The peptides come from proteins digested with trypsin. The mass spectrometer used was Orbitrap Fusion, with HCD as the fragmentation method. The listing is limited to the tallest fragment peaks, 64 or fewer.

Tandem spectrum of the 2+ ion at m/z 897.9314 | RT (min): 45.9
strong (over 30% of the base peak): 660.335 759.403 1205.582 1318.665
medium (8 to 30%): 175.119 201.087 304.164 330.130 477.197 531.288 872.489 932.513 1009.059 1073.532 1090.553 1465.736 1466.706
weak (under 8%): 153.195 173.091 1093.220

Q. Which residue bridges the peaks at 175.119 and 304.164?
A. The step is 129.045; glutamate (E) has residue mass 129.043 and matches it.

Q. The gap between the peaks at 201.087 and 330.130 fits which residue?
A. That is a gap of 129.043, so it matches glutamate (E) (residue mass 129.043).

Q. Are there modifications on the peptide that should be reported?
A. The answer is yes: dioxidation on W7.

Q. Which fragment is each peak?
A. 1205.582 -> y9, 660.335 -> y5, 1318.665 -> y10, 759.403 -> y6, 1090.553 -> y8, 201.087 -> b2, 330.130 -> b3, 1465.736 -> y11, 531.288 -> y4, 872.489 -> y7, 477.197 -> b4, 1073.532 -> y8-NH3, 175.119 -> y1, 304.164 -> y2, 173.091 -> a2

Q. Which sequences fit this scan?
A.
- AEEFLDW[+31.9898]LVEQVER (confidence 90%)